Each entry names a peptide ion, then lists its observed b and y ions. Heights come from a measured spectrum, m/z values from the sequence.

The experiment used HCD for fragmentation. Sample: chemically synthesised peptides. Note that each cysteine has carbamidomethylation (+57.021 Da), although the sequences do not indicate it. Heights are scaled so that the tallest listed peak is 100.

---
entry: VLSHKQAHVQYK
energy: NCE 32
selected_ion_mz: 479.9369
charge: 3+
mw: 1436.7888
masses: [147.113,213.160,300.192,310.176,337.685,437.251,438.235,451.254,500.788,501.280,537.303,564.817,569.809,613.325,646.349,669.867,674.362,693.404,745.399,873.458,901.500,1000.569,1001.553]
heights: [35,24,2,34,7,10,16,8,4,23,18,8,35,100,5,33,15,3,16,21,2,2,26]
assignment: ["y1","b2","b3","y2","y5 2+","b4","y3","b8 2+","b9 2+","y8 2+","y4","b10 2+","y9 2+","y10 2+","b11 2+","y11 2+","y5","b6","y6","y7","b8","b9","y8"]

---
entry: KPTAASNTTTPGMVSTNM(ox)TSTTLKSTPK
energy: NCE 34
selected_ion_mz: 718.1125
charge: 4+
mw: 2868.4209
masses: [147.113,226.155,244.166,327.203,345.213,398.240,432.245,532.303,556.309,560.340,632.985,662.842,670.352,673.424,756.882,771.400,806.417,813.402,871.937,872.447,875.520,900.448,948.974,962.552,973.495,1063.599,1324.678]
heights: [29,43,100,9,13,14,33,9,22,27,76,13,37,14,62,41,48,14,14,37,24,40,93,35,58,40,15]
assignment: ["y1","b2","y2","b3","y3","b4","y4","y10 2+","b6","y5","y18 3+","y12 2+","b7","y6","y14 2+","b8","y15 2+","b24 3+","y16 2+","b9","y8","y17 2+","y18 2+","y9","b10","y10","y12"]

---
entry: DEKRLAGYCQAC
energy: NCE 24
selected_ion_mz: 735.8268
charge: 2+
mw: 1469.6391
masses: [179.048,245.077,250.086,373.172,378.144,467.243,529.273,538.175,547.258,611.288,613.792,642.357,646.806,678.313,701.238,713.394,758.260,770.416,829.297,933.479,942.381,1093.510,1098.482,1221.568,1226.577,1292.605]
heights: [30,3,26,1,10,1,5,18,5,37,32,8,100,39,3,23,10,7,3,21,3,7,5,13,1,13]
assignment: ["y1","b2","y2","b3","y3","b8 2+","b4","y4","b9 2+","b10 2+","y10 2+","b5","b11 2+","y11 2+","y5","b6","y6","b7","y7","b8","y8","b9","y9","b10","y10","b11"]

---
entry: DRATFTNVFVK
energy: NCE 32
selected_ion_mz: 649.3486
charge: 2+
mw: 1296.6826
masses: [147.113,246.181,393.250,403.693,444.220,453.227,492.318,526.762,591.835,692.336,806.379,854.477,905.448,1026.562,1052.516,1151.584]
heights: [91,60,34,19,8,31,8,8,59,11,91,7,100,6,87,34]
assignment: ["y1","y2","y3","b7 2+","b4","b8 2+","y4","b9 2+","y10 2+","b6","b7","y7","b8","y9","b9","b10"]

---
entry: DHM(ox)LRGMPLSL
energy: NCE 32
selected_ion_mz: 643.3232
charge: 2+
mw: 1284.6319
masses: [110.071,132.102,219.134,253.093,363.671,400.129,429.191,429.271,477.718,534.260,577.776,585.810,669.314,726.335,773.434,857.376,886.518,1033.553,1067.512,1154.545]
heights: [8,22,59,61,10,9,83,28,58,34,24,9,4,4,9,100,19,23,25,4]
assignment: ["imm(H)","y1","y2","b2","b6 2+","b3","b7 2+","y4","b8 2+","b9 2+","b10 2+","y10 2+","b5","b6","y7","b7","y8","y9","b9","b10"]